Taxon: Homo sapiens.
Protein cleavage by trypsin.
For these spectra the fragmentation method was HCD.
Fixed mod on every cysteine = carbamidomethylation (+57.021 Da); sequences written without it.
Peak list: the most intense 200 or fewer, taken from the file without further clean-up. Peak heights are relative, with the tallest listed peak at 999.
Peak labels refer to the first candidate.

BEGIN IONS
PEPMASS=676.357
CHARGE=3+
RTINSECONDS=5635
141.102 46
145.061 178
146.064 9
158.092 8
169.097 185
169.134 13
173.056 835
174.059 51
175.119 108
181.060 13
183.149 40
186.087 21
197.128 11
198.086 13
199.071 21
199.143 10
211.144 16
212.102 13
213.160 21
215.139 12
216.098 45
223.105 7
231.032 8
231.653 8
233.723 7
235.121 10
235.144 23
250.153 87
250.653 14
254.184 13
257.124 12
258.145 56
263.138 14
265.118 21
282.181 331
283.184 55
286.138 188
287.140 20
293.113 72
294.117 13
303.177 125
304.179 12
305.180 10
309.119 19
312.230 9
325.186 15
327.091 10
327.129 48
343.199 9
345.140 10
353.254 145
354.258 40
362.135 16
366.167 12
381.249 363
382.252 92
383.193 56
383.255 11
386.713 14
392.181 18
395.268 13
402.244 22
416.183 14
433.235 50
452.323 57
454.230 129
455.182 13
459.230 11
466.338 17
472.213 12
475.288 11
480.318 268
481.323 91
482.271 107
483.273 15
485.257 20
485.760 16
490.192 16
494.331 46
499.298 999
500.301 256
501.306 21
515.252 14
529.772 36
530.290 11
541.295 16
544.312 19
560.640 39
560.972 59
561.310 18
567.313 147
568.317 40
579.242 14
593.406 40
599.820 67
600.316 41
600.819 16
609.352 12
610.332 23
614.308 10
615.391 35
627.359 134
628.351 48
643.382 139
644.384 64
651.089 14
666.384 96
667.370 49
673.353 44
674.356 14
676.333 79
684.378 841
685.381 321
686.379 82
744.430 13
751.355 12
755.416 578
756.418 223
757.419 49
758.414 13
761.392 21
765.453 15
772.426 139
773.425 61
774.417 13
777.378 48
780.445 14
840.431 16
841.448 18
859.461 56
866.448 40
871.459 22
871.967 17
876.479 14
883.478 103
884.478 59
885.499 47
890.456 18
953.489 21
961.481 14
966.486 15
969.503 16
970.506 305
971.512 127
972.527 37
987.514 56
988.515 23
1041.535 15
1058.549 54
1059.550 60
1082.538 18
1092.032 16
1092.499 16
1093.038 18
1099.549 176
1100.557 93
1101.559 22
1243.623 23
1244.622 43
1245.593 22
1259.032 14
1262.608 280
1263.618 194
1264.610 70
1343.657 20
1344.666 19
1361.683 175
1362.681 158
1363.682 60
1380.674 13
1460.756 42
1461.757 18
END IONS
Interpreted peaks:
  175.119 y1+ +R
  303.177 y2+ +Q
  402.244 y3+ +V
  499.298 y4+ +P
  250.153 y4++
  627.359 y5+ +Q
  684.378 y6+ +G
  755.416 y7+ +A
  883.478 y8+ +Q
  970.506 y9+ +S
  1099.549 y10+ +E
  1262.608 y11+ +Y
  1361.683 y12+ +V
  1460.756 y13+ +V
  871.459 y16++ +PAL
  173.056 b1+ +(carb)-E
  286.138 b2+ +L
  383.193 b3+ +P
  454.230 b4+ +A
  567.313 b5+ +L
  666.384 b6+ +V
  765.453 b7+ +V
  158.092 y1-NH3+
  482.271 y4-NH3+
  610.332 y5-NH3+
  866.448 y8-NH3+
  953.489 y9-NH3+
  1245.593 y11-NH3+
  1343.657 y12-H2O+
  145.061 a1+
  258.145 a2+
  141.102 internal PA-CO
  169.097 internal PA
  169.134 internal PV-CO
  183.149 internal LP-CO
  186.087 internal GQ
  197.128 internal PV
  198.086 internal SQ-H2O
  199.143 internal VV
  211.144 internal LP
  213.160 internal LV
  216.098 internal SQ
  235.144 internal VY-CO
  257.124 internal QAG
  263.138 internal VY
  265.118 internal YE-CO
  282.181 internal LPA
  293.113 internal YE
  312.230 internal LVV
  325.186 internal QPV
  327.129 internal ESQ-H2O
  345.140 internal ESQ
  381.249 internal PALV
  392.181 internal VYE
  395.268 internal LPAL
  480.318 internal PALVV
  643.382 internal PALVVY
  146.064 a1+ M+1
  174.059 b1+ M+1
  250.653 y4++ M+1
  283.184 internal LPA M+1
  287.140 b2+ M+1
  294.117 internal YE M+1
  304.179 y2+ M+1
  382.252 internal PALV M+1
  383.255 internal PALV M+2
  481.323 internal PALVV M+1
  483.273 y4-NH3+ M+1
  500.301 y4+ M+1
  501.306 y4+ M+2
  568.317 b5+ M+1
  644.384 internal PALVVY M+1
  685.381 y6+ M+1
  686.379 y6+ M+2
  756.418 y7+ M+1
  757.419 y7+ M+2
  871.967 y16++ M+1
  884.478 y8+ M+1
  971.512 y9+ M+1
  1100.557 y10+ M+1
  1101.559 y10+ M+2
  1263.618 y11+ M+1
  1344.666 y12-H2O+ M+1
  1362.681 y12+ M+1
  1363.682 y12+ M+2
  1461.757 y13+ M+1
Plausible peptides:
  (carb)-ELPALVVYESQAGQPVQR (0.99)
Modifications: carbamylation on the N-terminus; Theoretical neutral mass: 2026.0484 Da; Bonds covered: 17 of 17; Protein: Protein naked cuticle homolog 1 (NKD1, Q969G9); Location: 434-451; Taxon: Homo sapiens